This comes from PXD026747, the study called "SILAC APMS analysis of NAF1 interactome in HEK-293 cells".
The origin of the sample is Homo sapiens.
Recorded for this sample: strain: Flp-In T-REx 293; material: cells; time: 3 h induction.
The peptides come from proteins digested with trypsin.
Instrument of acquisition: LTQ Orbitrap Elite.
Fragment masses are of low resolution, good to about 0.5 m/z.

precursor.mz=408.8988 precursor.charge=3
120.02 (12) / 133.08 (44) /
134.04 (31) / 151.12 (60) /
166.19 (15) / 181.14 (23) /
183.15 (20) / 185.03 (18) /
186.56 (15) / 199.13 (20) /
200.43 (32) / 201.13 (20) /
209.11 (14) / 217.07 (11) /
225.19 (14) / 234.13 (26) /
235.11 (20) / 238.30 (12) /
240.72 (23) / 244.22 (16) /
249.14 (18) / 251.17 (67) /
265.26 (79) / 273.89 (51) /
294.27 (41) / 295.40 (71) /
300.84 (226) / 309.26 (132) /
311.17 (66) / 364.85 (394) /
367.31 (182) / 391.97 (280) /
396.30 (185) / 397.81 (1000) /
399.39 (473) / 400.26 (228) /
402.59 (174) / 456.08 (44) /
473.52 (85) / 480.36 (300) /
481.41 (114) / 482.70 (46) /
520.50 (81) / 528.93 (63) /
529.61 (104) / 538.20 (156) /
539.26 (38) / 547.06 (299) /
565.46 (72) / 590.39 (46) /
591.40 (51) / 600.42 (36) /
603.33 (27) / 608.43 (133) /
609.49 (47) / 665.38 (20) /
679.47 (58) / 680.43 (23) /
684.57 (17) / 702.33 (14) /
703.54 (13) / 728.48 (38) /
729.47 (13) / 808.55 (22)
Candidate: K[Label:2H(4)]FHEAQLSEK[Label:2H(4)]
Chance of being right: 0.99
PTMs: a SILAC label on K1 and a SILAC label on K10 | Elemental formula: C54H77[2H]8N15O17 | Theoretical neutral mass: 1223.6750 Da | Precursor mass error: -0.4 ppm | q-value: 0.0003 | Organism: Homo sapiens
Marked peaks:
120.02 (12) [?] / 133.08 (44) [?] /
134.04 (31) [?] / 151.12 (60) [y1] /
166.19 (15) [?] / 181.14 (23) [?] /
183.15 (20) [?] / 185.03 (18) [?] /
186.56 (15) [?] / 199.13 (20) [?] /
200.43 (32) [?] / 201.13 (20) [?] /
209.11 (14) [?] / 217.07 (11) [?] /
225.19 (14) [?] / 234.13 (26) [?] /
235.11 (20) [?] / 238.30 (12) [?] /
240.72 (23) [?] / 244.22 (16) [?] /
249.14 (18) [?] / 251.17 (67) [?] /
265.26 (79) [?] / 273.89 (51) [?] /
294.27 (41) [?] / 295.40 (71) [?] /
300.84 (226) [?] / 309.26 (132) [b5(2+)] /
311.17 (66) [?] / 364.85 (394) [?] /
367.31 (182) [y3] / 391.97 (280) [?] /
396.30 (185) [?] / 397.81 (1000) [?] /
399.39 (473) [b3-18] / 400.26 (228) [?] /
402.59 (174) [?] / 456.08 (44) [?] /
473.52 (85) [y8(2+) or b8(2+)] / 480.36 (300) [y4] /
481.41 (114) [y4 isotope] / 482.70 (46) [?] /
520.50 (81) [?] / 528.93 (63) [?] /
529.61 (104) [?] / 538.20 (156) [b9(2+) or y9-18(2+)] /
539.26 (38) [?] / 547.06 (299) [y9(2+)] /
565.46 (72) [?] / 590.39 (46) [?] /
591.40 (51) [?] / 600.42 (36) [?] /
603.33 (27) [?] / 608.43 (133) [y5] /
609.49 (47) [y5 isotope] / 665.38 (20) [?] /
679.47 (58) [y6] / 680.43 (23) [y6 isotope] /
684.57 (17) [?] / 702.33 (14) [?] /
703.54 (13) [?] / 728.48 (38) [?] /
729.47 (13) [?] / 808.55 (22) [y7]